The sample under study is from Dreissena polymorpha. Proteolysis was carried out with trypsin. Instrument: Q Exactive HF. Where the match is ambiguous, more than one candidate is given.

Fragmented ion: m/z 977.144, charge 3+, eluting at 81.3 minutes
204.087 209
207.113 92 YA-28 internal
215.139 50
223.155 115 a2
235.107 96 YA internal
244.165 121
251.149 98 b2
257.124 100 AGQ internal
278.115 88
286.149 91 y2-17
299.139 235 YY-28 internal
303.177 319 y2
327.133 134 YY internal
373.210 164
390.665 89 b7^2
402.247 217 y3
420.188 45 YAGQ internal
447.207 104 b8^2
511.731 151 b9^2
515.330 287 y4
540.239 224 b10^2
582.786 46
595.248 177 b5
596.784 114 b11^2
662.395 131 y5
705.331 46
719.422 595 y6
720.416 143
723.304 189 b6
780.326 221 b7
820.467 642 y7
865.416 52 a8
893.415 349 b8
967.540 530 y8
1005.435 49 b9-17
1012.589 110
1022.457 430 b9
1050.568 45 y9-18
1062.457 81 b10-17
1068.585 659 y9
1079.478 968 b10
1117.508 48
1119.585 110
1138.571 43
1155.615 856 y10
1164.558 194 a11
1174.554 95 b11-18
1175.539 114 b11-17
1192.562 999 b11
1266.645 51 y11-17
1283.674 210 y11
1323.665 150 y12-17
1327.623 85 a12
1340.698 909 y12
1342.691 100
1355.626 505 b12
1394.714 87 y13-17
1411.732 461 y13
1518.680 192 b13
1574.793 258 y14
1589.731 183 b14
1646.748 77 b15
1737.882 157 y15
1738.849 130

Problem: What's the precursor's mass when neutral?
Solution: Applying (m/z − 1.00728) × 3 yields 2928.410 Da.

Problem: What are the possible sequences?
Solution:
* HIDNDQGLEGIYYAGQSTFTGFLVQR (99%)